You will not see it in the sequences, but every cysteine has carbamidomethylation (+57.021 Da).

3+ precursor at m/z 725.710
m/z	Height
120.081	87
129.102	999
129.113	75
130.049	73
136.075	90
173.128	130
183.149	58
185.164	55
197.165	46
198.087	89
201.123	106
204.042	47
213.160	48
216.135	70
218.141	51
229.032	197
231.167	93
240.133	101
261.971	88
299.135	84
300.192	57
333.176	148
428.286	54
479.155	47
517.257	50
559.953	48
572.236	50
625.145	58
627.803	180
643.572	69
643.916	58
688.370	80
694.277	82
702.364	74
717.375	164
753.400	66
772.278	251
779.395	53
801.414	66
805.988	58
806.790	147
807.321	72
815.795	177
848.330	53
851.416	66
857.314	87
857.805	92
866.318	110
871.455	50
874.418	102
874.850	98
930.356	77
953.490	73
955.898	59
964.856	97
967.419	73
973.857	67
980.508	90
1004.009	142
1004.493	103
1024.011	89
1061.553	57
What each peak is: 333.176 is y3 | 874.418 is y14^2 | 980.508 is y16^2 | 1024.011 is y17^2 | 216.135 is b2 | 428.286 is b4 | 801.414 is b13^2 | 130.049 is y1-H2O | 129.113 is Imm-R
Top hit: KSLVIWDNDRLTCIQKGE
Estimated confidence: 90%
PTMs: only the fixed ones | Elemental formula: C94H155N27O30S | Explained intensity: 12%

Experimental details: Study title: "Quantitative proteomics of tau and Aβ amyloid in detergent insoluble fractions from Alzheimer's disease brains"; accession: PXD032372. Source organism: Homo sapiens. Recorded for this sample: material: frontal cortex; clinical group: Alzheimer's disease. The proteins underwent Lys-N digestion. Run on Orbitrap Eclipse, fragmented with HCD.